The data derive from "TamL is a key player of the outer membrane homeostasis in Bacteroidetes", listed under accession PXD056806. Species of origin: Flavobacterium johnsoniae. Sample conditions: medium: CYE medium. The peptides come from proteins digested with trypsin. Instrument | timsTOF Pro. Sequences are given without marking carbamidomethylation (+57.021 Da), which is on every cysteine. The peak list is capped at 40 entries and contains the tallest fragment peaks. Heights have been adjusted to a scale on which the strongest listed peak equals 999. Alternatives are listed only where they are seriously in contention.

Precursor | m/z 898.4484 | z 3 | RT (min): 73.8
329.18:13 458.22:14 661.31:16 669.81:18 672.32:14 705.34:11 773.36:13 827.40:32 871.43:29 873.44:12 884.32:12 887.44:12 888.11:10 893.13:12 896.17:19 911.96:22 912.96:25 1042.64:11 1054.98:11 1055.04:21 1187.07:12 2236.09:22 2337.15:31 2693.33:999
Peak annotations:
mz,ion
2693.33,precursor
2337.15,y20
871.43,b8
2236.09,y19
911.96,b17++
669.81,y11++
661.31,y11-NH3++
458.22,b5
705.34,y12++
Suggested sequence: AN[Deamidated]GLTQWVGIKDAPQNQSLYADFR
Confidence: very likely, 85%
Lower-ranked matches: something unlisted - long shot, 15%
Mods: deamidation on N2 | Chemical formula: C120H181N33O38 | Calculated mass: 2692.3245 Da | Error: -0.4 ppm | Intensity explained: 84% | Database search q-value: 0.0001